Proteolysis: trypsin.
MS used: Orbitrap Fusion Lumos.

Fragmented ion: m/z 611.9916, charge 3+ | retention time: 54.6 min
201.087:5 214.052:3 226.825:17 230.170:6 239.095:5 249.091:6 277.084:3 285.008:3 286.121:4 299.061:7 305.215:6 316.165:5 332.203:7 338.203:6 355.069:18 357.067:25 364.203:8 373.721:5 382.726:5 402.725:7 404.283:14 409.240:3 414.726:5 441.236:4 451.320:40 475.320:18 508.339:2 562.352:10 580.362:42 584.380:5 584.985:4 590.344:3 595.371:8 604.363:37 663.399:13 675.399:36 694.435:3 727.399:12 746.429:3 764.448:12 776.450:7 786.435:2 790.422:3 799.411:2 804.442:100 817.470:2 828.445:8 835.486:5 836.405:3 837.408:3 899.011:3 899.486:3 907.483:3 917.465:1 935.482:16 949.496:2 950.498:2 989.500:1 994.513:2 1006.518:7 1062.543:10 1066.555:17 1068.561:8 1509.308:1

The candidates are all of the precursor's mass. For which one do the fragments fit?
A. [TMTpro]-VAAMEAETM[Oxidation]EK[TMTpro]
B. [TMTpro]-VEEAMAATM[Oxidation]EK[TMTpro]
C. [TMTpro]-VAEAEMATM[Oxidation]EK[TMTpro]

The peptide is [TMTpro]-VAEAEMATM[Oxidation]EK[TMTpro] (C). Matched fragment ions of the b and y series: 9 for A, 10 for B and 14 for C.

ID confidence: confident
Matched peaks: 201.087 int AE, 249.091 int TM[Oxidation], 277.084 int M[Oxidation]E, 305.215 tag ion, 332.203 y3-64(2+), 364.203 y3(2+), 382.726 y4-64(2+), 404.283 b1, 414.726 y4(2+), 441.236 y5-18(2+), 451.320 y1, 475.320 b2, 562.352 y2-18, 580.362 y2, 604.363 b3, 663.399 y3-64, 675.399 b4, 727.399 y3, 764.448 y4-64, 776.450 a5, 786.435 b5-18, 804.442 b5, 828.445 y4, 835.486 y5-64, 899.486 y5, 907.483 a6, 917.465 b6-18, 935.482 b6, 1006.518 b7